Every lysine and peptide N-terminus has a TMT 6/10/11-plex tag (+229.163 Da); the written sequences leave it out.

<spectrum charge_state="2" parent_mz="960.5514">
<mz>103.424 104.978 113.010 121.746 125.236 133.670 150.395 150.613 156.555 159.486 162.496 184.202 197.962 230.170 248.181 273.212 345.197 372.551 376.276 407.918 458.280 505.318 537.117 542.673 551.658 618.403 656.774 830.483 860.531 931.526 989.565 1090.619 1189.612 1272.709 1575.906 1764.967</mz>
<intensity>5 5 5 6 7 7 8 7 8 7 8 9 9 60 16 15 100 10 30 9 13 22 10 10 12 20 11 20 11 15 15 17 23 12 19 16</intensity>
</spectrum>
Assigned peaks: y(1) +K at 376.276 | y(2) +E at 505.318 | y(3) +L at 618.403 | y(5) +EI at 860.531 | y(6) +E at 989.565 | y(7) +T at 1090.619 | y(12) at 1575.906 | b(1) +N[Deamidated] at 345.197 | b(2) +L at 458.280 | b(6) at 830.483 | b(7) +T at 931.526 | b(9) +EE at 1189.612 | cleaved tag at 230.170
First choice: N[Deamidated]LATTVTEEILEK 99%
Mods: deamidation on N1 | Elemental formula: C79[13C]8H148N16[15N]2O29 | Theoretical neutral mass: 1919.0869 Da | Mass error: +0.7 ppm | Intensity explained: 63% | Bonds covered: 9 of 12 | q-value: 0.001 | Order not fixed by the main ion series: A3-V6

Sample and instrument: Sample source (organism): Canis lupus familiaris. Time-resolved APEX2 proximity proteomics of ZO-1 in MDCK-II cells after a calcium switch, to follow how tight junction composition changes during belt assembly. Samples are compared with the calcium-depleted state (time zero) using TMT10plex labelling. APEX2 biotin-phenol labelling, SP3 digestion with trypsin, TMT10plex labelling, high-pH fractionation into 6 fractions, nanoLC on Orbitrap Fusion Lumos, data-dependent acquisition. The peptides result from digestion with trypsin. Recorded on Orbitrap Fusion Lumos.